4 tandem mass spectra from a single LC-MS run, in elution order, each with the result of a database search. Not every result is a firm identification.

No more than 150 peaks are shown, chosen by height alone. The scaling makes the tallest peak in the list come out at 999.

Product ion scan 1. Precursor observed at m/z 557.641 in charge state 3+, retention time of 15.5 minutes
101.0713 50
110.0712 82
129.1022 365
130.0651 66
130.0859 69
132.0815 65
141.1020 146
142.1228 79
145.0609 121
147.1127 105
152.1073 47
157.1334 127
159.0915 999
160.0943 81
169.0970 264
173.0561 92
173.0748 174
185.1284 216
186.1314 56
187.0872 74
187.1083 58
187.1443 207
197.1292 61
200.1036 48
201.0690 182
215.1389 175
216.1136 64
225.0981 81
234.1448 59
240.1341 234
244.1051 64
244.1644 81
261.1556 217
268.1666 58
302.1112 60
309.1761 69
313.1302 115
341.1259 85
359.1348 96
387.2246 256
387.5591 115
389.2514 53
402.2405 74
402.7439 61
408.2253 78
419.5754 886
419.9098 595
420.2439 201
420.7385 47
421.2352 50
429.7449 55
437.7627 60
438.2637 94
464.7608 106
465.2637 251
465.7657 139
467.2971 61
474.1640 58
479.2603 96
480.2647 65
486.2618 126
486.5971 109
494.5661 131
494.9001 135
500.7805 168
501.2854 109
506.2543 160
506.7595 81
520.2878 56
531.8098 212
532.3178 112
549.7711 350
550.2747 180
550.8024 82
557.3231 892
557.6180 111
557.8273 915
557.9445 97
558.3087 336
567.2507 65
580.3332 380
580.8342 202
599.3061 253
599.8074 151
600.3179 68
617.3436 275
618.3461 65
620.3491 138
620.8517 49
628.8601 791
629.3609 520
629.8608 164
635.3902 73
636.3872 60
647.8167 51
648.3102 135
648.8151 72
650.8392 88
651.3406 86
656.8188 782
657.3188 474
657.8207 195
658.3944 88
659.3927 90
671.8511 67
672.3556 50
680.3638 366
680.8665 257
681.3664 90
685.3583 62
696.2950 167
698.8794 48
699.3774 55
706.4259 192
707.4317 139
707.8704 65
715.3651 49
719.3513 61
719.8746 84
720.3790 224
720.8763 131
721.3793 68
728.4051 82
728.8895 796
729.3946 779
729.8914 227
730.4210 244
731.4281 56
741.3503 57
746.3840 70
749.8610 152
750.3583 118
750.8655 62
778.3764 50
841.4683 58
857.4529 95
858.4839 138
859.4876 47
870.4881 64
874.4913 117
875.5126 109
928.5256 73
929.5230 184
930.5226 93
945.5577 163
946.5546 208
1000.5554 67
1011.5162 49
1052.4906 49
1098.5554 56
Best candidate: none found
Precursor neutral mass: 1669.901 Da
Part of the spectrum fits: DGWDVSHQEPMKNK (3+), giving 147.1127 y1, 173.0561 b2, 261.1556 y2, 359.1348 b3, 389.2514 y3, 474.1640 b4, 520.2878 y4, 617.3436 y5, 746.3840 y6

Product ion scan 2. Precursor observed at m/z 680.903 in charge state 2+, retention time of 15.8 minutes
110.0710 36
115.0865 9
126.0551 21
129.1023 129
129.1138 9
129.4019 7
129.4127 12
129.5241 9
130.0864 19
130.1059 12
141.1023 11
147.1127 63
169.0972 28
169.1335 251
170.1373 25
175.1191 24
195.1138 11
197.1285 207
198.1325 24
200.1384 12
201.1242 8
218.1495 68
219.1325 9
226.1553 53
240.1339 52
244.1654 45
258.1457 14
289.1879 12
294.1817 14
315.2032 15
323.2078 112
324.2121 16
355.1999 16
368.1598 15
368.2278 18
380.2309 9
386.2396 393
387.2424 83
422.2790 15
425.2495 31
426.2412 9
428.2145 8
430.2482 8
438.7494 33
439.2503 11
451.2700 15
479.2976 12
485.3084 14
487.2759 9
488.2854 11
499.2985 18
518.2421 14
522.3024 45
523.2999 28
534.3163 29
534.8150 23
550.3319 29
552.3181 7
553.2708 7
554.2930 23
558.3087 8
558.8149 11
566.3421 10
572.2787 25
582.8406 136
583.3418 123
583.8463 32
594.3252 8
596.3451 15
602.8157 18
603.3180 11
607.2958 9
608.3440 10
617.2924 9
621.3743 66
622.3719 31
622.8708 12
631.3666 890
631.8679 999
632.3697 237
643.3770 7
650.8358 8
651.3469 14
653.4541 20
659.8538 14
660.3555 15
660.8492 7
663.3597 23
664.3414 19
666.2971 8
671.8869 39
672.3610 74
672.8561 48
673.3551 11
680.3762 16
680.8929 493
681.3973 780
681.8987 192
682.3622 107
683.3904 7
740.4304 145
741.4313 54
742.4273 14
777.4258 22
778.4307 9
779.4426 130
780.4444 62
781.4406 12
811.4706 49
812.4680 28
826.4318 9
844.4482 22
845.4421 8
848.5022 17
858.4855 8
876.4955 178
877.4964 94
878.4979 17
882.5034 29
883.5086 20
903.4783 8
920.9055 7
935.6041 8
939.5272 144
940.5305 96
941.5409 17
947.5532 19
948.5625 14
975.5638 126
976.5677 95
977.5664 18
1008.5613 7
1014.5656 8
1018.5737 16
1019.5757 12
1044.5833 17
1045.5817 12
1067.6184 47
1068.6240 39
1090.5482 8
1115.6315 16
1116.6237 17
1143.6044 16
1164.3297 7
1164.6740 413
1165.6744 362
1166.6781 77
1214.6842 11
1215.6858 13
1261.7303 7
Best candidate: unassigned
Precursor neutral mass: 1359.791 Da

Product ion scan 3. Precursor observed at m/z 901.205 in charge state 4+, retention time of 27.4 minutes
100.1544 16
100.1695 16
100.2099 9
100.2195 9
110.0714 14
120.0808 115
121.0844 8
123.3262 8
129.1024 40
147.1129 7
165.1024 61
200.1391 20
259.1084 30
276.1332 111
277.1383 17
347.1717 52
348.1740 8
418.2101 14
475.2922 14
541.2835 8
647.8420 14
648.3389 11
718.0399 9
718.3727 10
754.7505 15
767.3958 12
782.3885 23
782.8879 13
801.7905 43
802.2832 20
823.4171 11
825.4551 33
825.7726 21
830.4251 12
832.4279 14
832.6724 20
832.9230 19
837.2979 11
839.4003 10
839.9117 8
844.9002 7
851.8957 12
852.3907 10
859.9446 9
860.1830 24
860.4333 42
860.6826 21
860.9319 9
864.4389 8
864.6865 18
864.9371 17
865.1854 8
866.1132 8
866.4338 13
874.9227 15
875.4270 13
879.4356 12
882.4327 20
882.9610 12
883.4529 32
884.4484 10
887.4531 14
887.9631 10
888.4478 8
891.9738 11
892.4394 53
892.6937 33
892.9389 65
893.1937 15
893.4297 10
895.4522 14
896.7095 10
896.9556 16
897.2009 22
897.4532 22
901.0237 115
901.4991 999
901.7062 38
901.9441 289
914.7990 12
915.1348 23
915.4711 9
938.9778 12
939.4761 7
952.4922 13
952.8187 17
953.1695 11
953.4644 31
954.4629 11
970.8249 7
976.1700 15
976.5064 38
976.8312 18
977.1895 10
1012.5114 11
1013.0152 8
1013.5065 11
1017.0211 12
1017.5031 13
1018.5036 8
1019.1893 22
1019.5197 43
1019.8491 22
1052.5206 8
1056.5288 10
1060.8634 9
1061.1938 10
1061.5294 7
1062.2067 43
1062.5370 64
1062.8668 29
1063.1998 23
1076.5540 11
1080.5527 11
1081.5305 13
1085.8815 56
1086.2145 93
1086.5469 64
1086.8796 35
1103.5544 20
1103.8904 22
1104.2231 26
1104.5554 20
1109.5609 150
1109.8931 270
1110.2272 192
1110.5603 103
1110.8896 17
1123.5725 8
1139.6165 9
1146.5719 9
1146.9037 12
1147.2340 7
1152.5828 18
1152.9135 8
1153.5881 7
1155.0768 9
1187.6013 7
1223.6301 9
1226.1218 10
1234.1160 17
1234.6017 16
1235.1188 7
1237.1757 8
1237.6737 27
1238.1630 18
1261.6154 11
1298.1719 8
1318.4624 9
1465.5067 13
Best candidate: unidentified
Precursor neutral mass: 3600.791 Da

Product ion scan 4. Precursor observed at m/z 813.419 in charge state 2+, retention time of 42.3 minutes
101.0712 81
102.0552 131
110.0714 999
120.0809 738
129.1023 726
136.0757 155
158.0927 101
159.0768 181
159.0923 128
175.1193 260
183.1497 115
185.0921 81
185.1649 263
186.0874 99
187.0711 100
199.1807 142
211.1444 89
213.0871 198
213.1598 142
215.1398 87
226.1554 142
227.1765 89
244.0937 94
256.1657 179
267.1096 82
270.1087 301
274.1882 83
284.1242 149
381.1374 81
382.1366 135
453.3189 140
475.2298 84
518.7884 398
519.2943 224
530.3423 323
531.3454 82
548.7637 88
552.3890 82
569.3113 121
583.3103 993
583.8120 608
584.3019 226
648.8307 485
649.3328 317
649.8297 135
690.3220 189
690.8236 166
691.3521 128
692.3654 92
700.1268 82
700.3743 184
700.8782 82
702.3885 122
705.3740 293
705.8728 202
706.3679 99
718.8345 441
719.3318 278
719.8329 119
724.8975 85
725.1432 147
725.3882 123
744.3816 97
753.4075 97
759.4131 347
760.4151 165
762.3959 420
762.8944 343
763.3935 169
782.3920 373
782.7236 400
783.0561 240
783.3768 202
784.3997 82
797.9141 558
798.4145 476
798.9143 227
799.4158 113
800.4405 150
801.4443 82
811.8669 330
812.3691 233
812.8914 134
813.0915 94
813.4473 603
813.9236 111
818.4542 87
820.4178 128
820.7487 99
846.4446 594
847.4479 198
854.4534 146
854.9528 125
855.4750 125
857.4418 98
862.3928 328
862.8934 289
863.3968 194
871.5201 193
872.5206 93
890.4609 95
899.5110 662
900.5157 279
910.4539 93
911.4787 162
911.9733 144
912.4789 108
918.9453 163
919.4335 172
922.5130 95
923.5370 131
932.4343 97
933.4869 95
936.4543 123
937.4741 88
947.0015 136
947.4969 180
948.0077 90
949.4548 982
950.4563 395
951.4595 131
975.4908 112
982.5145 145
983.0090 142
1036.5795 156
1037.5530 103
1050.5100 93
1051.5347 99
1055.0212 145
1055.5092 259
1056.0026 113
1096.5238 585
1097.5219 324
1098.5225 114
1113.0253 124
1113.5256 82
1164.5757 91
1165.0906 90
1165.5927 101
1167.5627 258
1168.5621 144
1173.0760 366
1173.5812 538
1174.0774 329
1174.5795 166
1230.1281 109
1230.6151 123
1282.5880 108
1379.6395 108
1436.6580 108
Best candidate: no confident match
Precursor neutral mass: 1624.823 Da

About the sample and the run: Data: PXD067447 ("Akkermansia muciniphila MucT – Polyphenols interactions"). Sampled organism(s): Akkermansia muciniphila ATCC BAA-835. Cell pellets lysed by sonication in Tris buffer, proteins reduced, alkylated and trypsin digested; peptides analysed by nanoLC-MS/MS on an nLC1000 with an Orbitrap Exploris 480. Recorded for this sample: strain: MucT (ATCC BAA-835); material: cells; medium: basal medium; treatment: vehicle control; time: 21 h. Cleavage enzyme: trypsin. Mass spectrometer Orbitrap Exploris 480, fragmentation HCD.